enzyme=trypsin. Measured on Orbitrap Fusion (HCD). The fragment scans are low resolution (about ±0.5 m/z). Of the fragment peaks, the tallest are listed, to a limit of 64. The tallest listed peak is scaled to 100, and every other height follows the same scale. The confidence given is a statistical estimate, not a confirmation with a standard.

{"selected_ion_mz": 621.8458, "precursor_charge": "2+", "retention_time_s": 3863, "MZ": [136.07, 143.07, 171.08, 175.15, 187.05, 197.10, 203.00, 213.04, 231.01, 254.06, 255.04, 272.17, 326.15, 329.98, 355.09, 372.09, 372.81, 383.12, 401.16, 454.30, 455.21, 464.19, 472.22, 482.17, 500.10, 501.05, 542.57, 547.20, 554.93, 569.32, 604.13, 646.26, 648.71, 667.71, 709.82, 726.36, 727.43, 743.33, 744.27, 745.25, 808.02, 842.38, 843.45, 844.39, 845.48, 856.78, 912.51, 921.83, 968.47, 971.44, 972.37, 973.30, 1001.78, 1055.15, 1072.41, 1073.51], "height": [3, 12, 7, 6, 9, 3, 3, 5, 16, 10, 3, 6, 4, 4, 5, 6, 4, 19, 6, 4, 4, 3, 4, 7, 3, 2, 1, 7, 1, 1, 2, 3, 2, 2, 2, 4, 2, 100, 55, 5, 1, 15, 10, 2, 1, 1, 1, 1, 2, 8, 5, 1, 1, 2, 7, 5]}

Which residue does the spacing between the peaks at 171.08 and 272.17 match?
They sit 101.09 apart, and that matches threonine (T) (residue mass 101.05).

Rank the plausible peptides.
GLTEVPVSVWR
Confidence in the match: 99%

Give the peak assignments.
143.07 (a2), 171.08 (b2), 175.15 (y1), 254.06 (b3-H2O), 272.17 (b3), 372.09 (y6(2+)), 383.12 (b4-H2O), 401.16 (b4), 472.22 (a5), 482.17 (b5-H2O), 500.10 (b5), 547.20 (y4), 646.26 (y5), 726.36 (y6-NH3), 727.43 (y6-NH3 13C), 743.33 (y6), 744.27 (y6 13C), 842.38 (y7), 843.45 (y7 13C), 971.44 (y8), 972.37 (y8 13C), 1072.41 (y9), 1073.51 (y9 13C)

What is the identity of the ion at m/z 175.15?
Peak at m/z 175.15, assigned y1: the last residue (R), charge 1+.

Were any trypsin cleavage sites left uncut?
It has none.